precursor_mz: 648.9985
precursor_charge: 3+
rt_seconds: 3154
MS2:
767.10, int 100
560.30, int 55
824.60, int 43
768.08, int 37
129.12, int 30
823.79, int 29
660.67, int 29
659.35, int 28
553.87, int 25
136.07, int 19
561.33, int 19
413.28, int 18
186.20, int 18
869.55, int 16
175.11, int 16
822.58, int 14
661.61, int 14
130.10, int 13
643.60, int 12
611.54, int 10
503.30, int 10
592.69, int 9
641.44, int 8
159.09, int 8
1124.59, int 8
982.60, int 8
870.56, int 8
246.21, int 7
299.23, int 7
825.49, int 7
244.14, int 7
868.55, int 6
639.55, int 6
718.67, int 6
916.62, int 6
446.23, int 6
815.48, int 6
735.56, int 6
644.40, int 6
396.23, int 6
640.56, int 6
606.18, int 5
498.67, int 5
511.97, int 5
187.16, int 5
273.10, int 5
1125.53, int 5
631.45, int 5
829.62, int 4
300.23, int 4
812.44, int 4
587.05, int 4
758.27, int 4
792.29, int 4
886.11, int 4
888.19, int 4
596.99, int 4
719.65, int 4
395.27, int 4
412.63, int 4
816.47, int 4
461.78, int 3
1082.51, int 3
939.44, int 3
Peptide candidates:
1. LGKNPDVDTSFLPDRDR [99%]
Molecular formula: C83H133N25O29
Intensity explained: 37%
Backbone bonds with an ion: 9 of 16
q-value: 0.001
Observed mass: 1943.974 Da
Residues the ladder does not order: P5-D6, V7-D8, S10-D14, R15-D16
Explained peaks: 175.11: y1, 446.23: y3, 503.30: y8++, 553.87: y9++, 660.67: y11++, 767.10: y13++, 823.79: y14++, 888.19: y15++, 592.69: y15+++, 916.62: y16++, 299.23: b3, 413.28: b4, 886.11: b16++, 273.10: y2-NH3, 641.44: y5-NH3, 395.27: b4-H2O, 396.23: b4-NH3, 611.54: y10++ or y16+++

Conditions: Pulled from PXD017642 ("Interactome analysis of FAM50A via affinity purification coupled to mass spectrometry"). The sample material stems from Homo sapiens. Experimental condition: strain: HEK-293T/17; material: cells, whole-cell extract; extract: streptavidin affinity purification, on-bead tryptic digest. Digestion was done with trypsin. Fragmentation by HCD; spectra measured on Orbitrap Fusion. Fragment tolerance: 0.5 m/z.